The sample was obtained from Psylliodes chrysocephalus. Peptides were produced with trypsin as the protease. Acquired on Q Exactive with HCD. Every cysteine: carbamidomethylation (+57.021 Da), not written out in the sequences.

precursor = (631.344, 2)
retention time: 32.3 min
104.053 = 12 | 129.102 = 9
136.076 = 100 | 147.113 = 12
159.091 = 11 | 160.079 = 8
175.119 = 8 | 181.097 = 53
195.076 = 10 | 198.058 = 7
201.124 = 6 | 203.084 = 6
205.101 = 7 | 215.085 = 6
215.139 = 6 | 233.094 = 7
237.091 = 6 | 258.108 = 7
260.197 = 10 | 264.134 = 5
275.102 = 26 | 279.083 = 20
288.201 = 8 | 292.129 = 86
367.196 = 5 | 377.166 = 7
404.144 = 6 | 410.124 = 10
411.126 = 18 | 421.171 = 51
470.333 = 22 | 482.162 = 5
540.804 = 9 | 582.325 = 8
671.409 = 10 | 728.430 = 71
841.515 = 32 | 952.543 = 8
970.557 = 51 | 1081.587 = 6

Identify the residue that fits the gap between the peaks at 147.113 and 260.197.
The distance between the peaks is 113.084, which fits the residue mass of leucine or isoleucine (L/I), 113.084.

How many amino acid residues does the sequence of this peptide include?
Its length is 12 residues.

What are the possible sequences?
YQEIGGGSPILK
Confidence: 99%

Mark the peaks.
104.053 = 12 ? | 129.102 = 9 y1-H2O
136.076 = 100 imm Y | 147.113 = 12 y1
159.091 = 11 ? | 160.079 = 8 ?
175.119 = 8 ? | 181.097 = 53 ?
195.076 = 10 ? | 198.058 = 7 ?
201.124 = 6 ? | 203.084 = 6 ?
205.101 = 7 ? | 215.085 = 6 ?
215.139 = 6 ? | 233.094 = 7 ?
237.091 = 6 ? | 258.108 = 7 int(QE)
260.197 = 10 y2 | 264.134 = 5 a2
275.102 = 26 b2-NH3 | 279.083 = 20 ?
288.201 = 8 ? | 292.129 = 86 b2
367.196 = 5 ? | 377.166 = 7 ?
404.144 = 6 b3-NH3 | 410.124 = 10 ?
411.126 = 18 ? | 421.171 = 51 b3
470.333 = 22 y4 | 482.162 = 5 ?
540.804 = 9 y11-H2O++ | 582.325 = 8 ?
671.409 = 10 y7 | 728.430 = 71 y8
841.515 = 32 y9 | 952.543 = 8 y10-H2O
970.557 = 51 y10 | 1081.587 = 6 y11-NH3

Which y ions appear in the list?
y1, y2, y4, y7, y8, y9 and y10.

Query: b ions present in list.
b2 and b3.

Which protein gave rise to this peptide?
Ferrochelatase (PSYICH_LOCUS4228, A0A9P0G699), residues 94 to 105.

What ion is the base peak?
At m/z 136.076 the ion is imm Y, which denotes the immonium ion of tyrosine.